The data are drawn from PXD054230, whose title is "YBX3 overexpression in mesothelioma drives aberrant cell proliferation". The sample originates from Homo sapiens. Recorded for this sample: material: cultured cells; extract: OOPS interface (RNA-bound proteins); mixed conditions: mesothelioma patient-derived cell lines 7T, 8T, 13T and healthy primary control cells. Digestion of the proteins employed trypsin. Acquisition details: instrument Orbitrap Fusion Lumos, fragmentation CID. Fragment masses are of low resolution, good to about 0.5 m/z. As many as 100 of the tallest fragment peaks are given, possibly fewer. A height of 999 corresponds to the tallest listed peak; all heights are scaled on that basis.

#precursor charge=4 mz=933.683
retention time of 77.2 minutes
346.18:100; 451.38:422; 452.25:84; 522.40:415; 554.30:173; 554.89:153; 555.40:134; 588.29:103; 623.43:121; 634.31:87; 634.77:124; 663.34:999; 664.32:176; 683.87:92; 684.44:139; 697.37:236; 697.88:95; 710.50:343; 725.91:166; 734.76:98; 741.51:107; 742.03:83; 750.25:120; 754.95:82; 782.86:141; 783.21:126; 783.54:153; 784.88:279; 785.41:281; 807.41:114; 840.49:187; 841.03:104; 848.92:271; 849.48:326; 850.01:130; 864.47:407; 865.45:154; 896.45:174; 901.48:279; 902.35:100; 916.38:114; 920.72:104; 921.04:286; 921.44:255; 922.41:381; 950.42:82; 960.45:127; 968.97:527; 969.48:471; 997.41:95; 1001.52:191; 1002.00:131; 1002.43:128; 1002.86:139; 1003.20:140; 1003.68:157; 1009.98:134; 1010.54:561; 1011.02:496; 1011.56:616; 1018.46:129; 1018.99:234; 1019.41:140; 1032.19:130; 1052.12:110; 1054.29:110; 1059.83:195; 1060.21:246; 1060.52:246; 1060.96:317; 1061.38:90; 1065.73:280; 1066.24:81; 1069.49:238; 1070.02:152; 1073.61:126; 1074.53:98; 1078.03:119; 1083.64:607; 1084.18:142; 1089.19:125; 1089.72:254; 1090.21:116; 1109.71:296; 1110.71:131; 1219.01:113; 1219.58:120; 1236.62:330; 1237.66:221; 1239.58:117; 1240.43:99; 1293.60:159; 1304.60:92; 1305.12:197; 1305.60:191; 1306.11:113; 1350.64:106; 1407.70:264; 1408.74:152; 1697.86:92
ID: [+304.2071]-VYELSNVQEDSQPM[+15.9949]C[+57.0215]YSNC[+57.0215]PDGQSTAK[+304.2071]
Probability correct: 0.99
Runners-up: none
Modifications: a TMTpro tag on the N-terminus, oxidation on M14, carbamidomethylation on C15, carbamidomethylation on C19 and a TMTpro tag on K27; Calculated mass: 3730.7046 Da; Matched intensity: 13%; Bonds covered: 6 of 26; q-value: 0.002; From protein: Intercellular adhesion molecule 1 (ICAM1, P05362); Species: Homo sapiens; Measured neutral mass: 3730.703 Da
Labelled peaks:
451.38	y1
452.25	y1 isotope
522.40	y2
623.43	y3
710.50	y4
896.45	y13++ or b5
1010.54	y7 or b6
1018.46	y15++
1109.71	b7
1110.71	b7 isotope